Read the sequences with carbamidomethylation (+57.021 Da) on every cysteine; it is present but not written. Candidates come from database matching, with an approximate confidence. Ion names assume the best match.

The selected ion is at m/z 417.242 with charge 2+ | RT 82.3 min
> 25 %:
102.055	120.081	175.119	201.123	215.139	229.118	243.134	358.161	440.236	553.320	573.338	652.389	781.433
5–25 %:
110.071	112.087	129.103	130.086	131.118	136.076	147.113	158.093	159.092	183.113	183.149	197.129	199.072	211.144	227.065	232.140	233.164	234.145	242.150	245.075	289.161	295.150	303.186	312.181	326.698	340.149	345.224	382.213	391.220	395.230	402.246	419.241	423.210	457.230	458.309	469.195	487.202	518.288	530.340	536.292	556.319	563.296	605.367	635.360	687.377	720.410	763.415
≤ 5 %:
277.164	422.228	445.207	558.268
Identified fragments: {"102.055": "a1", "120.081": "F immonium", "129.103": "y1-H2O", "130.086": "y1-NH3", "147.113": "y1", "201.123": "a2", "229.118": "b2", "303.186": "y5^2+", "395.230": "y3", "605.367": "y5", "687.377": "b6"}
What it could be: {"EVPIFTK": "40%", "anything else": "60%"}
Apparently also in the isolation window: LEDLEVIQHR (3+), giving y1 175.119, b2 243.134, y2 312.181, b3 358.161, y3 440.236, y4 553.320, y5 652.389, y6 781.433

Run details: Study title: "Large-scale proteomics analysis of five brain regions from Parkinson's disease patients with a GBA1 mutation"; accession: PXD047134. The sample originates from Homo sapiens. Non-targeted proteomics of post-mortem brain tissue from Parkinson's disease patients with a GBA1 mutation, idiopathic Parkinson's disease patients and matched controls. The study asks how protein levels and pathways differ between these groups across five brain regions. Conditions of this sample: material: brain tissue; clinical group: control. Proteins were proteolysed with trypsin. The mass spectrometer used was Q Exactive HF, with HCD as the fragmentation method.